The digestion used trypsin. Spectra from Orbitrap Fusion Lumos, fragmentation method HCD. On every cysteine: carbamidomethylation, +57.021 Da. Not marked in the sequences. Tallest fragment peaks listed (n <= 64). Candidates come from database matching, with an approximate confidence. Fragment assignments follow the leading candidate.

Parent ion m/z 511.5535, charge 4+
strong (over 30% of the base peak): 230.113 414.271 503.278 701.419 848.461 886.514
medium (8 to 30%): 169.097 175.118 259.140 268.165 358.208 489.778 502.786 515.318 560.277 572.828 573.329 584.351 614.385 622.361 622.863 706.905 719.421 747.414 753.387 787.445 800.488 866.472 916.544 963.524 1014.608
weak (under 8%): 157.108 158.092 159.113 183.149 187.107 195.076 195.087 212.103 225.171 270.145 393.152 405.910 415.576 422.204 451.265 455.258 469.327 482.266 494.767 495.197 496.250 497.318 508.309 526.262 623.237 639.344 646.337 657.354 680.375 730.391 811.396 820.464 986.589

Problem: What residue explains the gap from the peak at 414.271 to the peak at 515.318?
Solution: Gap of 101.047 observed, consistent with residue mass 101.048 for threonine (T).

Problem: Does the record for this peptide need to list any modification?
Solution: The answer is no.

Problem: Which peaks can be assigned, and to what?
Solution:
159.113  y3^2+
212.103  b2-H2O
230.113  b2
268.165  int(PAV)
270.145  int(TPA)
358.208  b3
414.271  y4
451.265  int(QKPP)
455.258  b4
515.318  y5
572.828  b11^2+
614.385  y6
622.361  b12^2+
680.375  b6
701.419  y7
706.905  b14-NH3^2+
800.488  y8

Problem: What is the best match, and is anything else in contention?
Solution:
- TQKPPQKPAPAVVSVTPAVK - very high, 99%
Further peaks fit a co-eluting peptide: RLNISYTR (2+), giving y1 175.118, b4 497.318, y4 526.262, b5 584.351, y5 639.344, b6 747.414, y6 753.387, b7 848.461, y7 866.472